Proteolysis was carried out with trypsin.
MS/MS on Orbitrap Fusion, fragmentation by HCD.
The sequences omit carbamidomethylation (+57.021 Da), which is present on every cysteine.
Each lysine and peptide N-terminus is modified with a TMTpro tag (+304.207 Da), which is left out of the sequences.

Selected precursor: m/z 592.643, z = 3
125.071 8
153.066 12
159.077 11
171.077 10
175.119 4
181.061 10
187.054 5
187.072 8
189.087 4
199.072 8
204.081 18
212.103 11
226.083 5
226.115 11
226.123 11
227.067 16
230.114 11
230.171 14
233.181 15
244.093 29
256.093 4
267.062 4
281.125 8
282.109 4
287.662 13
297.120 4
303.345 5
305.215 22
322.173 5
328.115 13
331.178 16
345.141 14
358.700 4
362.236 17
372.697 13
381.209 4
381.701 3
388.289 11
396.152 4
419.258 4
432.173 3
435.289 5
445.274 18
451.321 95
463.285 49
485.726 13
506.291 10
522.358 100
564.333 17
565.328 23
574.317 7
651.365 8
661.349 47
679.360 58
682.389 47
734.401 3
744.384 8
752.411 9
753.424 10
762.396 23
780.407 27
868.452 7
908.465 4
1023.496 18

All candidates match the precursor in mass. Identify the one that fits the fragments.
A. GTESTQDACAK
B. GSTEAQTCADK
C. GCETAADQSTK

Option: A; peptide: GTESTQDACAK. b and y ions matched: 11 for A, 3 for B and 2 for C.

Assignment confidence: 0.99
Peaks accounted for: 159.08 (DA-CO internal), 171.08 (ST-H2O internal), 187.07 (DA internal), 189.09 (ST internal), 212.10 (TQ-H2O internal), 230.11 (TQ internal), 244.09 (QD internal), 305.22 (cleaved tag), 345.14 (TQD internal), 362.24 (b_1), 432.17 (STQD internal), 435.29 (a_2), 445.27 (b_2-H2O), 451.32 (y_1), 463.29 (b_2), 522.36 (y_2), 564.33 (a_3), 574.32 (b_3-H2O), 651.37 (a_4), 661.35 (b_4-H2O), 679.36 (b_4), 682.39 (y_3), 752.41 (a_5), 753.42 (y_4), 762.40 (b_5-H2O), 780.41 (b_5), 868.45 (y_5), 908.47 (b_6), 1023.50 (b_7)